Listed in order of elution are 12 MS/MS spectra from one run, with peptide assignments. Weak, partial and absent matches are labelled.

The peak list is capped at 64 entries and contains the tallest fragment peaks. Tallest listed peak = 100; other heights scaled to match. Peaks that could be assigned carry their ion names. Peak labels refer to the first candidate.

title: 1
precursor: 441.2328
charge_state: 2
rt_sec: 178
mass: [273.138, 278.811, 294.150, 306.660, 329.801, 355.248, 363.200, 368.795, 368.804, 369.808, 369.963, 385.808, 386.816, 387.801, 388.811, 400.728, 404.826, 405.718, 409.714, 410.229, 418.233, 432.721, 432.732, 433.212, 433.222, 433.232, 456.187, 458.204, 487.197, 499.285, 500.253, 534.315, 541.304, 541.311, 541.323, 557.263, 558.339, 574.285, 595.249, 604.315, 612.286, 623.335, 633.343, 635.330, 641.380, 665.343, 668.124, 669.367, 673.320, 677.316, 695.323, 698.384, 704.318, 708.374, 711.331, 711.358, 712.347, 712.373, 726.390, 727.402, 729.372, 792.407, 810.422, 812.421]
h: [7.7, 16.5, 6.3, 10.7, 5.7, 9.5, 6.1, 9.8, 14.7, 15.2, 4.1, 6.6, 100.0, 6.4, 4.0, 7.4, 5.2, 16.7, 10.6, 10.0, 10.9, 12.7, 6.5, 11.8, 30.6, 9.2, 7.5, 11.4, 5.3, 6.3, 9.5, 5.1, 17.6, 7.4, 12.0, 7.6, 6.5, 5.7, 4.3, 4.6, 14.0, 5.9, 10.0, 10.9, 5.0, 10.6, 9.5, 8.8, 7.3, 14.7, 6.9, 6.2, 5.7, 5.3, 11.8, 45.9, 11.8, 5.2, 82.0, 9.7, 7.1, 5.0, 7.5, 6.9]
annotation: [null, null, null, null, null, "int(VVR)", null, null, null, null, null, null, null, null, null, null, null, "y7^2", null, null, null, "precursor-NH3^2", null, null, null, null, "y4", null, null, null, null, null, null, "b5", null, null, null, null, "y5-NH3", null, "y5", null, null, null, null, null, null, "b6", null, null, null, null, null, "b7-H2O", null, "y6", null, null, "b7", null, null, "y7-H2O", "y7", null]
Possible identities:
  AVVRDQGH | firm, 99%
Modified residues: none | Precursor error: -0.5 ppm | Share of listed intensity explained: 29%

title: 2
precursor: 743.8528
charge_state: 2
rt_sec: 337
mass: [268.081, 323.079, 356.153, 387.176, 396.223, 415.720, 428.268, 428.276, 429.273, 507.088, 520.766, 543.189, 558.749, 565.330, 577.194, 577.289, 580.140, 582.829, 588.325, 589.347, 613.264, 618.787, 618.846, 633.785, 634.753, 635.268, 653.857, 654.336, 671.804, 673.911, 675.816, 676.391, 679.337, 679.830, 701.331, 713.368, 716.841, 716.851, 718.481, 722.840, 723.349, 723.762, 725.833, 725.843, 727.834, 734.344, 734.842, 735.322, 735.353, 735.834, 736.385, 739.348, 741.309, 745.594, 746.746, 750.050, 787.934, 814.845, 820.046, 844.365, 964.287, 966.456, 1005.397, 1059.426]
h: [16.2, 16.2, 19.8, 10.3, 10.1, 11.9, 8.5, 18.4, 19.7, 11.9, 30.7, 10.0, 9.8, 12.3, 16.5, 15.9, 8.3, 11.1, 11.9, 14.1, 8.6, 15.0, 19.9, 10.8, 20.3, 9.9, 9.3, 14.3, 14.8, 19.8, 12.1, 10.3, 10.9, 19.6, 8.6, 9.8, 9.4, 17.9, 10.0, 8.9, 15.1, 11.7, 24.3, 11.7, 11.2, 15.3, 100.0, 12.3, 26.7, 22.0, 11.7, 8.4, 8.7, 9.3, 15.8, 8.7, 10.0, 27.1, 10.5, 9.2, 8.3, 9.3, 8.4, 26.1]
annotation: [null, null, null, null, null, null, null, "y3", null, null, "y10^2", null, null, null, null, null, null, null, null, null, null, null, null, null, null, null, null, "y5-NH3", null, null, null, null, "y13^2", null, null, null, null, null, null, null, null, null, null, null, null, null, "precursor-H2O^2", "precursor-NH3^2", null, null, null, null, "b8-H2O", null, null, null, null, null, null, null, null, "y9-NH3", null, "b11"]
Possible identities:
  ESTEGPGTGQDRPR | tentative, 60%
  something else | tentative, 40%

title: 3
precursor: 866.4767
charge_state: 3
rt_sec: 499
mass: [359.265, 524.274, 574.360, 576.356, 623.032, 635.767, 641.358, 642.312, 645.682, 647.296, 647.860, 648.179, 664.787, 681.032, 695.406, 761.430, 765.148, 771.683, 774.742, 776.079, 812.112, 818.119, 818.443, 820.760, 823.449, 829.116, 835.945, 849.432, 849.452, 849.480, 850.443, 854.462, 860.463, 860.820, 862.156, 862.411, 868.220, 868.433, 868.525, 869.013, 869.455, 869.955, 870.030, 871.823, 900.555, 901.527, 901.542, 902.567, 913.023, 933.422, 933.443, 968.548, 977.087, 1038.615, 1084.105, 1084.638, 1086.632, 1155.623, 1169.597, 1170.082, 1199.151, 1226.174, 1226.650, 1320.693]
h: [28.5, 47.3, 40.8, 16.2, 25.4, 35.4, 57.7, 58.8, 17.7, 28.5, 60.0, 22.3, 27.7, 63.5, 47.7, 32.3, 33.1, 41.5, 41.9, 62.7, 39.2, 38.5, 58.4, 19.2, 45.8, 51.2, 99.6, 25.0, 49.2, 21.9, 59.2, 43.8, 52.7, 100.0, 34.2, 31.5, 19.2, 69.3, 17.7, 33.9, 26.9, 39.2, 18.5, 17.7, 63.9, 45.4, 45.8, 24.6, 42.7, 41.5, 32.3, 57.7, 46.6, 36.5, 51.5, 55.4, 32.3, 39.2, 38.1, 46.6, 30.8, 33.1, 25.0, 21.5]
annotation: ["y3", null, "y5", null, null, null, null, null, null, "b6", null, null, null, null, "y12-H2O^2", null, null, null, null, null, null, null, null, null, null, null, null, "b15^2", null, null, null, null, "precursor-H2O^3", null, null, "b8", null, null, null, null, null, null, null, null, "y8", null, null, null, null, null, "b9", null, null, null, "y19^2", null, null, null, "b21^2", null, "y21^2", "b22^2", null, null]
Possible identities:
  LSTESEKSAKEKELHPKTQSVLK | good, 90%
Modified residues: none | Precursor error: +0.4 ppm | Share of listed intensity explained: 19%

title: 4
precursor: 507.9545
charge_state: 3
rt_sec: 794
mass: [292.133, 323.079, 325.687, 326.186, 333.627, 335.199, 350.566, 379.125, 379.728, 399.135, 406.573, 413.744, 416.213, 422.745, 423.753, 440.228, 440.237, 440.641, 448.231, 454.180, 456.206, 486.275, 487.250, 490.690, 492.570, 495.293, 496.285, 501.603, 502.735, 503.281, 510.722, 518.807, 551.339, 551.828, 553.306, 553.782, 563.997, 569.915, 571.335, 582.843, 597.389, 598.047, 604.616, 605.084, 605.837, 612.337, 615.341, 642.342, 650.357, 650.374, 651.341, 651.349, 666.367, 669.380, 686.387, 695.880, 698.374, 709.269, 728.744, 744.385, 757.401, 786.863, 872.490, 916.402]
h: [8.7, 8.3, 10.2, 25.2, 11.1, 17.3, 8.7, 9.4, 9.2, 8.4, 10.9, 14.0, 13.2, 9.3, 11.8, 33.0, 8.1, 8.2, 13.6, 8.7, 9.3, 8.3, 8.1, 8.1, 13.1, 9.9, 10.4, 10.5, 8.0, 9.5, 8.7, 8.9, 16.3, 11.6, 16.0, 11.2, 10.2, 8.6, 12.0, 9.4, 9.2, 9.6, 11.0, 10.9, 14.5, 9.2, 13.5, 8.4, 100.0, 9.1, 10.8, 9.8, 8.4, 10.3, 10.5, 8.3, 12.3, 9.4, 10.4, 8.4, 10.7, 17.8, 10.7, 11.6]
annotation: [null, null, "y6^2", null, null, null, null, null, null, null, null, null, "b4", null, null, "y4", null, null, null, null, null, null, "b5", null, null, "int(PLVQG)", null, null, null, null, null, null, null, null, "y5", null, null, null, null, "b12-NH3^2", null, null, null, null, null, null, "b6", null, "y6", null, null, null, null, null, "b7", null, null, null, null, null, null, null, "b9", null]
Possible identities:
  KTADAKASVPLVQGH | firm, 99%
Modified residues: none | Precursor error: +6.9 ppm | Share of listed intensity explained: 29%

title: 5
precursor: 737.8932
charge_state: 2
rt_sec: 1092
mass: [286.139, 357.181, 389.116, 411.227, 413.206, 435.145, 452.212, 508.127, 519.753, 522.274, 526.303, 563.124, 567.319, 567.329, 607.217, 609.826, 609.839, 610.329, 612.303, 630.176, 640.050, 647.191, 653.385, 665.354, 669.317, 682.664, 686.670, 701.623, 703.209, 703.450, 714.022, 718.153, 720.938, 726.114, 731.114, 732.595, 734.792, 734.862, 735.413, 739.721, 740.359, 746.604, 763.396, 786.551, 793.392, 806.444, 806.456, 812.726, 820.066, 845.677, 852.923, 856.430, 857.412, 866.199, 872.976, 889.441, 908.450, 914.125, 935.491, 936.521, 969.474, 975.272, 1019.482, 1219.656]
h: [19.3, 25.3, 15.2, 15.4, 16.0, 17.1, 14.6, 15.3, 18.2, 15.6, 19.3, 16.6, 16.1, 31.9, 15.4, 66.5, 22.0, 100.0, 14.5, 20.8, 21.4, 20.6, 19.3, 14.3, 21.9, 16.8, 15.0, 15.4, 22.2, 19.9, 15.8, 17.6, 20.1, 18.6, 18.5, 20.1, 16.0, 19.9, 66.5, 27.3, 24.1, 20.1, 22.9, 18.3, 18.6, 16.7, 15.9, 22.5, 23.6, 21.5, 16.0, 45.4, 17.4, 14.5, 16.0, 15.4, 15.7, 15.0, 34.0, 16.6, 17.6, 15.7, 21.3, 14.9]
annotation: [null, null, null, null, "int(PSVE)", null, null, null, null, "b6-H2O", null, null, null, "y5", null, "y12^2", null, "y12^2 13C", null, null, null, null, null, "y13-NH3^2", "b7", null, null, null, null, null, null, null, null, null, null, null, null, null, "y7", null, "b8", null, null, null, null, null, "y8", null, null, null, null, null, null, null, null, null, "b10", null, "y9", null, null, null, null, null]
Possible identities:
  GAQPSVEAPAPPRPT | good, 90%
Modified residues: none | Precursor error: +9.7 ppm | Share of listed intensity explained: 30%

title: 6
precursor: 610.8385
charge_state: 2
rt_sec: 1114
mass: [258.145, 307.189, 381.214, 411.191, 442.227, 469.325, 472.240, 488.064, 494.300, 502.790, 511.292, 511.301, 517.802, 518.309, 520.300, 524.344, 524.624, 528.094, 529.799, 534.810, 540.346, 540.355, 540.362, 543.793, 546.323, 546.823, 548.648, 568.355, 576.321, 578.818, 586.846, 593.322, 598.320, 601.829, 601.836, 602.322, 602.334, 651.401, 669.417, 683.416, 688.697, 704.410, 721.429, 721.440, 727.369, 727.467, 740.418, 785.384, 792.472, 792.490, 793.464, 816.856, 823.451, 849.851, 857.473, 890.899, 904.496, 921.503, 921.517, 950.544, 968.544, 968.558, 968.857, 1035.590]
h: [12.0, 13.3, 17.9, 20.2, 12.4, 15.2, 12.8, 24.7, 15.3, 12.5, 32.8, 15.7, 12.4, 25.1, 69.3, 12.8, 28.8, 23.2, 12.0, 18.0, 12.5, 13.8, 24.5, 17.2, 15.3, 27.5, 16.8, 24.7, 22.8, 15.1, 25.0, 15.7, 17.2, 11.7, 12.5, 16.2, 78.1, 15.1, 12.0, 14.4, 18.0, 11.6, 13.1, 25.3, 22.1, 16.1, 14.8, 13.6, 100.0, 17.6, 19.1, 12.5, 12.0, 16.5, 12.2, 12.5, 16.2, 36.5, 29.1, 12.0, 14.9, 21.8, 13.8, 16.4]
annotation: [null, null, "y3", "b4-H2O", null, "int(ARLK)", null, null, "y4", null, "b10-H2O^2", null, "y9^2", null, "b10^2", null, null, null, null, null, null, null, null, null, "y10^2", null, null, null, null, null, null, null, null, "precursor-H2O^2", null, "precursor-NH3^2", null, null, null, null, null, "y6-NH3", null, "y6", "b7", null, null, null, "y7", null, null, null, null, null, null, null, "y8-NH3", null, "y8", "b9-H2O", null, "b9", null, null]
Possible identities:
  EGLEAARLKAY | firm, 99%
Modified residues: none | Precursor error: +5.2 ppm | Share of listed intensity explained: 35%

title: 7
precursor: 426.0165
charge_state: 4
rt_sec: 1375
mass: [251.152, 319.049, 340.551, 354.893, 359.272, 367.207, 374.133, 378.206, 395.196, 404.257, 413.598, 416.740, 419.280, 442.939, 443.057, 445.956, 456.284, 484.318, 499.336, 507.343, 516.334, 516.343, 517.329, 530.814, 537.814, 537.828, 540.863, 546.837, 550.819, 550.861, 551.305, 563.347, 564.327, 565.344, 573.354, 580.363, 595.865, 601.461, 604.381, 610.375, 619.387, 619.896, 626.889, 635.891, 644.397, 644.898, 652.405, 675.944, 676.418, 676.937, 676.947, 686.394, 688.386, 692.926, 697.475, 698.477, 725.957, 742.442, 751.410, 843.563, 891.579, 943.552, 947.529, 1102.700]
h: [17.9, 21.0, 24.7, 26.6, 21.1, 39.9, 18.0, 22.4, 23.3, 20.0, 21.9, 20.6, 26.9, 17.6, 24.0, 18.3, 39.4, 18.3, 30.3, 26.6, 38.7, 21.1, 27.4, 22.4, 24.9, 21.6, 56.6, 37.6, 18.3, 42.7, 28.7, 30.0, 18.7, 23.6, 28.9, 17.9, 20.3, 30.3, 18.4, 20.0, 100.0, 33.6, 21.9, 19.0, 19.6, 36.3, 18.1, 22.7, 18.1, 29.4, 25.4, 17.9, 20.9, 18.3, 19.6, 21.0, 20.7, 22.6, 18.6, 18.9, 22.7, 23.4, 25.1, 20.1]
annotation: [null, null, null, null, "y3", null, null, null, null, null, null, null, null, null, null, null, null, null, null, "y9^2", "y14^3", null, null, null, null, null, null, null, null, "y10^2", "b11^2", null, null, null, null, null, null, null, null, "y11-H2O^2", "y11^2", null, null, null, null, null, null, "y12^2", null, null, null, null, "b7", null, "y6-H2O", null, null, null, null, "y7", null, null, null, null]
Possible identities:
  GPPVIHSGIKDLKVLK | good, 90%
Modified residues: none | Precursor error: +1.2 ppm | Share of listed intensity explained: 22%

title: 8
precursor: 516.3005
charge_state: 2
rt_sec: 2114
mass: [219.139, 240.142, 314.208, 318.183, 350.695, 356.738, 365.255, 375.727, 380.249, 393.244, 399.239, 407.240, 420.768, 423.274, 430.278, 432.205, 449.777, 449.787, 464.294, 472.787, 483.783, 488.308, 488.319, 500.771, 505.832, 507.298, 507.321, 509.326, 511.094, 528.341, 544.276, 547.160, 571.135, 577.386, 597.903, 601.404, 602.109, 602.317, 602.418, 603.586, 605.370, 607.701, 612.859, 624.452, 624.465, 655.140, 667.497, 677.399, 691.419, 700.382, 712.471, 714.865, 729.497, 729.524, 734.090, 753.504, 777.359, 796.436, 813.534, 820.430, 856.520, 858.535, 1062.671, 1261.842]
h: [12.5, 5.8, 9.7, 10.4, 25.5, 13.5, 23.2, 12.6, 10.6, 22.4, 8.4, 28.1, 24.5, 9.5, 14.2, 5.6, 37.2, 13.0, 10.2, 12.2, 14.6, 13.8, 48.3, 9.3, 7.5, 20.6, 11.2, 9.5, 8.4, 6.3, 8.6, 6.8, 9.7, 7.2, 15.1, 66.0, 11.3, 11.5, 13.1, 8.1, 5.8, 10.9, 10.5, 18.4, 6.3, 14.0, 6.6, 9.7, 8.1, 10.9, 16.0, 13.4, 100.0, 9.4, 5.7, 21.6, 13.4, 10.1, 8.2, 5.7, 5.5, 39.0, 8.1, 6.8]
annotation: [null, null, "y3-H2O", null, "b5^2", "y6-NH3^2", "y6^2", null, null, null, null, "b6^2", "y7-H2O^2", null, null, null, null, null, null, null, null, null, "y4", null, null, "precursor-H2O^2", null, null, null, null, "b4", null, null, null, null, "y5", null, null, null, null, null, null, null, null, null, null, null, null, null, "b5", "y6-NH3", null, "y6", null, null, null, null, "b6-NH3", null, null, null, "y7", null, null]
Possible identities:
  (ac)-MEKLRLLS | firm, 99%
Modified residues: acetylation on the N-terminus | Precursor error: +1.9 ppm | Share of listed intensity explained: 45%

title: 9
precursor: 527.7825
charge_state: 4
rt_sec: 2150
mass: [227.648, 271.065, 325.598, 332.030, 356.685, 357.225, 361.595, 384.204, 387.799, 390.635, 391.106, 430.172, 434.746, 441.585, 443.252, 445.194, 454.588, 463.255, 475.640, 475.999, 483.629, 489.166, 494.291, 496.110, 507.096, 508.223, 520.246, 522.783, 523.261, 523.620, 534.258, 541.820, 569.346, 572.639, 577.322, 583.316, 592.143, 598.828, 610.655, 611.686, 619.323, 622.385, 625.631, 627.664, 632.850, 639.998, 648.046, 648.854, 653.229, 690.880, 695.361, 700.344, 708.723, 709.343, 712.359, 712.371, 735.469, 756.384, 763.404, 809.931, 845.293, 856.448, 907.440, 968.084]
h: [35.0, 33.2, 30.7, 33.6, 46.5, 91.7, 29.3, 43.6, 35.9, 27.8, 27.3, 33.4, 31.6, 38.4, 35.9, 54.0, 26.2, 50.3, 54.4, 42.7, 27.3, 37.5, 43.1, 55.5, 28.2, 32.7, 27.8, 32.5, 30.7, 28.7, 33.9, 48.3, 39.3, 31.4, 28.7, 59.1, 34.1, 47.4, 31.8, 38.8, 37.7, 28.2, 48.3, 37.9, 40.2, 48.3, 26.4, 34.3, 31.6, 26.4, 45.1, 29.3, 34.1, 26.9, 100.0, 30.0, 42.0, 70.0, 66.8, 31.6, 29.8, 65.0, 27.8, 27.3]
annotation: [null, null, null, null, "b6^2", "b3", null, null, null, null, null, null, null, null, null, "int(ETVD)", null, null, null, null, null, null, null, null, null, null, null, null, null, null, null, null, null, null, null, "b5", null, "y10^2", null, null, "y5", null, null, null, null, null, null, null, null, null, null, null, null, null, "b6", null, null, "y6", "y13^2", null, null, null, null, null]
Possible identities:
  RSLPEETVDLIVHHTSFK | good, 90%
Modified residues: none | Precursor error: -2.5 ppm | Share of listed intensity explained: 23%

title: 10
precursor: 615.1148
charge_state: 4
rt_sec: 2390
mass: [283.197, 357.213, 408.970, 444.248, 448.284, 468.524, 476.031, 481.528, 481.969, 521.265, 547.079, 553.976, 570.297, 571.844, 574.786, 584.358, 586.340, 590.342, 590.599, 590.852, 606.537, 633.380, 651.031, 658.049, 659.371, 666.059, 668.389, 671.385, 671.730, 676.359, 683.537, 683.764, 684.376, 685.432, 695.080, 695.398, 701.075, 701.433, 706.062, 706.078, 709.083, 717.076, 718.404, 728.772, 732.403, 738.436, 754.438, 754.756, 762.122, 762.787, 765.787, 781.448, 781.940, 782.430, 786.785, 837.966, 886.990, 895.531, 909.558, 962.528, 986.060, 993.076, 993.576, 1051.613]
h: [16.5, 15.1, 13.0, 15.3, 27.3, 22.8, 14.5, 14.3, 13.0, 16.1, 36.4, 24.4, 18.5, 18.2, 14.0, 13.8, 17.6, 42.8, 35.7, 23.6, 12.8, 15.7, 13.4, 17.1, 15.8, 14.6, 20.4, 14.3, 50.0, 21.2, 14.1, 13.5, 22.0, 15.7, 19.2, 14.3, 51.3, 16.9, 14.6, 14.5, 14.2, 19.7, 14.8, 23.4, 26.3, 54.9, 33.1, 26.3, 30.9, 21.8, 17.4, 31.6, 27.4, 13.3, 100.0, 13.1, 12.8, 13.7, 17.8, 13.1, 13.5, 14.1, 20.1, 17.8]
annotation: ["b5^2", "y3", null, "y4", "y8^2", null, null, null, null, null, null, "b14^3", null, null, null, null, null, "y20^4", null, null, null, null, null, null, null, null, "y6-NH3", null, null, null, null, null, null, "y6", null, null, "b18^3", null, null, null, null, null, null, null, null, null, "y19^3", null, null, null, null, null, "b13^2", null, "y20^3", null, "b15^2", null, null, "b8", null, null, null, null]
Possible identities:
  VPLVRHMESRIMIPLKISPLQ | good, 90%
Modified residues: none | Precursor error: +7.2 ppm | Share of listed intensity explained: 30%

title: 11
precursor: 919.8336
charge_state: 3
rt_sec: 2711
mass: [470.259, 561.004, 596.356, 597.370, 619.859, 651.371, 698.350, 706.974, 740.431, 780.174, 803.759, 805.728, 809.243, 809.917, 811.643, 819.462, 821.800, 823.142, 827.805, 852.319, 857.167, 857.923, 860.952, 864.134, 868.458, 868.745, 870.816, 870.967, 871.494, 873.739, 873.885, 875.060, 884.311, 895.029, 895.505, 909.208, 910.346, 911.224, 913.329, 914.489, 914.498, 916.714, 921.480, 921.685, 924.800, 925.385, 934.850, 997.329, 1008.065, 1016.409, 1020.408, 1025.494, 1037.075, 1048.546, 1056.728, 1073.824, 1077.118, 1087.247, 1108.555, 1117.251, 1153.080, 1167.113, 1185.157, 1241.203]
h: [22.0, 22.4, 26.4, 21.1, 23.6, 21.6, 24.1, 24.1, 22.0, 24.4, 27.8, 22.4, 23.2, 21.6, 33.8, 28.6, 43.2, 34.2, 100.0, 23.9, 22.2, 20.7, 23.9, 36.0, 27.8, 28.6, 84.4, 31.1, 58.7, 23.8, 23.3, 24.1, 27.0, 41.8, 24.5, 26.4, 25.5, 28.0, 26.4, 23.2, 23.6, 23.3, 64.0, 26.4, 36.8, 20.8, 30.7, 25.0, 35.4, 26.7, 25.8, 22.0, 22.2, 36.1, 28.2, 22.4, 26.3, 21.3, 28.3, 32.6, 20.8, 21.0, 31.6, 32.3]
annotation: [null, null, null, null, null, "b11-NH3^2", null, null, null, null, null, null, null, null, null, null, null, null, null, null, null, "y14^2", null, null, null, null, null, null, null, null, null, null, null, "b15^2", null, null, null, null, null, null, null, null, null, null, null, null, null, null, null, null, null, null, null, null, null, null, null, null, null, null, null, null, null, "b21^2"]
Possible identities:
  AKRVELAKFFQTQIKSLYESIEE | tentative, 60%
  something else | tentative, 40%

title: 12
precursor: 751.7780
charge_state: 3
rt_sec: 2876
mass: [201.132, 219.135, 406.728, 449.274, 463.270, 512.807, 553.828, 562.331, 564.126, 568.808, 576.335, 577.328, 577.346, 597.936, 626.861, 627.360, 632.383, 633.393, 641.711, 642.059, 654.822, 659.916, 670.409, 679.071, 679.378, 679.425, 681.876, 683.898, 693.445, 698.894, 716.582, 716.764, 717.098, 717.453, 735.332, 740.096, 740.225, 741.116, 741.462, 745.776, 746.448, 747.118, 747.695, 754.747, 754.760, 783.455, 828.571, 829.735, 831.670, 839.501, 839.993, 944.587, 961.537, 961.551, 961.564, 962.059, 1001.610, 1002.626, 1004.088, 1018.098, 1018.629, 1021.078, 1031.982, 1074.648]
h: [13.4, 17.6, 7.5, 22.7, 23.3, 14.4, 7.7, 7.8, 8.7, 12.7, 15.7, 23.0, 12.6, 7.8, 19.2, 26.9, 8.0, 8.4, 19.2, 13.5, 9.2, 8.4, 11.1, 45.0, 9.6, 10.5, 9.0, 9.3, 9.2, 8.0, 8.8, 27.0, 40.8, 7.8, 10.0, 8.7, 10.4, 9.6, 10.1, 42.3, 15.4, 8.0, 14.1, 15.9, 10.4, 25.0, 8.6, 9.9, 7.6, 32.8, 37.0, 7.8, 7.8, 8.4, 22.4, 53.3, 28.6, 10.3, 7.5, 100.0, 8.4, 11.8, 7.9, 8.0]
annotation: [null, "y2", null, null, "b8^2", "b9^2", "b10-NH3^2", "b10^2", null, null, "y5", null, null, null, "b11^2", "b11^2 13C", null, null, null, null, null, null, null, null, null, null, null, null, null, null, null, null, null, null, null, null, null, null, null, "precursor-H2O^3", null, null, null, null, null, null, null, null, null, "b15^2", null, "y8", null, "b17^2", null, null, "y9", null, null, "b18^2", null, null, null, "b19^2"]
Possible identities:
  KPNMKNIVVVEGVRIPFLLS | good, 90%
Modified residues: none | Precursor error: +1.9 ppm | Share of listed intensity explained: 34%

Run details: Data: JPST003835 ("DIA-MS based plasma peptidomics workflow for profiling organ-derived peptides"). Biological source: Mus musculus. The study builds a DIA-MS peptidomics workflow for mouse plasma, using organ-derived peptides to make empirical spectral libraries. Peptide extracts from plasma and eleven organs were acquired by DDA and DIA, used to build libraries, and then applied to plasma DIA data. Sample details: material: liver; extract: endogenous peptide extract. The workflow contained no protease digestion step. MS instrument: timsTOF HT.